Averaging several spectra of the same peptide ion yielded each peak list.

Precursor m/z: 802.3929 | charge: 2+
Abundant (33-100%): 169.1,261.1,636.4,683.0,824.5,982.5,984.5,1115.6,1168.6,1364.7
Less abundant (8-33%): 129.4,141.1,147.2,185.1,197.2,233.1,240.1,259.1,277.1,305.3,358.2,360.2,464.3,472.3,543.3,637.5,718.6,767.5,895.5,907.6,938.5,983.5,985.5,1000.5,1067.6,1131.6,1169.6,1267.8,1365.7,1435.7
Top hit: APAPVGESAGMPSFGTK
Assignment confidence: very high, 99%
Mods: none | Elemental formula: C70H110N18O23S | Matched intensity: 60% | Source protein: Protein PLASTID TRANSCRIPTIONALLY ACTIVE 12, chloroplastic (PTAC12, B4FZ81) | Position in protein: 117-133 | Residues whose order the peaks leave open: A1-P2, G6-E7, P12-F14, G15-T16
Labelled peaks: 141.1 a2+ | 147.2 y1+ | 169.1 b2+ | 240.1 b3+ | 305.3 y3+ | 636.4 y6+ | 637.5 y6+ isotope | 683.0 y14++ | 718.6 y15++ | 767.5 y7+ | 824.5 y8+ | 895.5 y9+ | 982.5 y10+ | 983.5 y10+ isotope | 1168.6 y12+ | 1169.6 y12+ isotope | 1267.8 y13+ | 1364.7 y14+ | 1365.7 y14+ isotope | 1435.7 y15+

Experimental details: The biological source of the sample is Zea mays. Fragment ions were generated by HCD. The fragment scans are low resolution (about ±0.5 m/z).